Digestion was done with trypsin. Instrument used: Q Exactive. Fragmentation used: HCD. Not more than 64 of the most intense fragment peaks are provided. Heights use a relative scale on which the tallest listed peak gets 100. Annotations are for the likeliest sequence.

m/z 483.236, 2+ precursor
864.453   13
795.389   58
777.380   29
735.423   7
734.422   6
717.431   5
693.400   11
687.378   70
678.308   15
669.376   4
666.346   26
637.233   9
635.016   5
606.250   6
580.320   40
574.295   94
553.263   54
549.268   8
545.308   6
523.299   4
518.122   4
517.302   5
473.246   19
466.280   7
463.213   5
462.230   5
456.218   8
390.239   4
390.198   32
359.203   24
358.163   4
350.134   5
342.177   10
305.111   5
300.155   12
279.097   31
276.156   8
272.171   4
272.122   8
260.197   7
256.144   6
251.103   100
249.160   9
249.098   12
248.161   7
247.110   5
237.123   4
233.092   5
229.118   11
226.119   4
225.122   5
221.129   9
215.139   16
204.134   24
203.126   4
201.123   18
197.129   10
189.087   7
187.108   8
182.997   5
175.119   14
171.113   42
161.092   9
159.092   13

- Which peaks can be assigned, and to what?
  251.103 a2; 574.295 y5; 687.378 y6; 279.097 b2; 359.203 y3; 473.246 y4; 175.119 y1; 342.177 y3-NH3; 456.218 y4-NH3

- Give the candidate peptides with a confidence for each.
  DYITNPSR (prob. 99%)
Probable co-eluting peptide: AVEIYGEGK/2 at m/z 483.25, with 171.113 b2; 204.134 y2; 300.155 b3; 390.198 y4; 553.263 y5; 666.346 y6; 795.389 y7